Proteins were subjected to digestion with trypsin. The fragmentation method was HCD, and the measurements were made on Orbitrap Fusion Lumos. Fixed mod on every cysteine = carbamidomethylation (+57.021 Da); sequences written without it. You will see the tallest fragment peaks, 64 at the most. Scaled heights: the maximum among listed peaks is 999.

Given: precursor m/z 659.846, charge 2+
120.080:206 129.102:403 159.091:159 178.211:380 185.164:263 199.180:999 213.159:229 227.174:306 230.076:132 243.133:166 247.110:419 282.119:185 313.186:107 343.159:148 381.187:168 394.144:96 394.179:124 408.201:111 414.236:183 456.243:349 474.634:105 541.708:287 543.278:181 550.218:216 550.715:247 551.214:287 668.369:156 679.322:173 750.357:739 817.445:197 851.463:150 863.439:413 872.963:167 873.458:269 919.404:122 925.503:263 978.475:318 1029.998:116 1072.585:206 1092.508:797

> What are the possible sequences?
IINDLAERFPM [0.99]

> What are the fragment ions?
120.080: imm F
199.180: a2
227.174: b2
230.076: internal-ND
247.110: y2
343.159: internal-IND
394.179: y3
456.243: b4
679.322: y5
750.357: y6
863.439: y7
925.503: b8
978.475: y8
1092.508: y9

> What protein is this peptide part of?
DNA-directed RNA polymerase subunit beta' (rpoC, A0QS66), residues 695 to 705.

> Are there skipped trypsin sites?
1, namely after R8.